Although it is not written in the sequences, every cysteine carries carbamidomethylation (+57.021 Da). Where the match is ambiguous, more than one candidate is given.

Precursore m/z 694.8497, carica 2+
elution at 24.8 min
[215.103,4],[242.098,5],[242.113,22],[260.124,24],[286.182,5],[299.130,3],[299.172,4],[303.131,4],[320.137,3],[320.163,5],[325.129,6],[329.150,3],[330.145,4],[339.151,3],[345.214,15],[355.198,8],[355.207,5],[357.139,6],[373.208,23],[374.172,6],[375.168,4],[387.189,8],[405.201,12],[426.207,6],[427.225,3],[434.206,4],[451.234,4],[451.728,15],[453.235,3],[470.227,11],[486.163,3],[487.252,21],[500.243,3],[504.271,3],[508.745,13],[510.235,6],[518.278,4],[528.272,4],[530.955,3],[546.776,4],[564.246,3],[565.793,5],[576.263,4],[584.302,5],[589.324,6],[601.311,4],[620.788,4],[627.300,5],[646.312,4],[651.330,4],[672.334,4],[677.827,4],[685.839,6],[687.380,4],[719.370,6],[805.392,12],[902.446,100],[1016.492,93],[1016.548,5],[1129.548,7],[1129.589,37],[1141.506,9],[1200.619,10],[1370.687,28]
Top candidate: STAINPSEAIEEK (0.99)
Chemical formula: C58H97N15O24 | Calculated mass: 1387.6831 Da | Precursor error: +1.3 ppm | Share of listed intensity explained: 70% | Precursor neutral mass: 1387.685 Da
Peak annotations: y3 405.20 | y4 518.28 | y5 589.32 | y7 805.39 | y8 902.45 | y8 2+ 451.73 | y9 1016.49 | y9 2+ 508.75 | y10 1129.59 | y11 1200.62 | y12 2+ 651.33 | b3 260.12 | b4 373.21 | b5 487.25 | b6 584.30 | y3-H2O 387.19 | y9-NH3 2+ 500.24 | b3-H2O 242.11 | b4-H2O 355.20 | b5-NH3 470.23 | a4 345.21 | prec-H2O 2+ 685.84 | int. AIN 299.17 | int. PSEAIE 627.30

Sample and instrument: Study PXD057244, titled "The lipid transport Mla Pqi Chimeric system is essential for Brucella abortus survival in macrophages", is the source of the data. The sample derives from Brucella abortus. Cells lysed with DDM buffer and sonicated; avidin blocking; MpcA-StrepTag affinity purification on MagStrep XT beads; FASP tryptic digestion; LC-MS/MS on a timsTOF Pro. Recorded for this sample: material: cell lysate; extract: Strep-tag affinity pull-down of MpcA (MagStrep XT beads). Protein digestion was performed with trypsin. The peptides were measured on timsTOF Pro.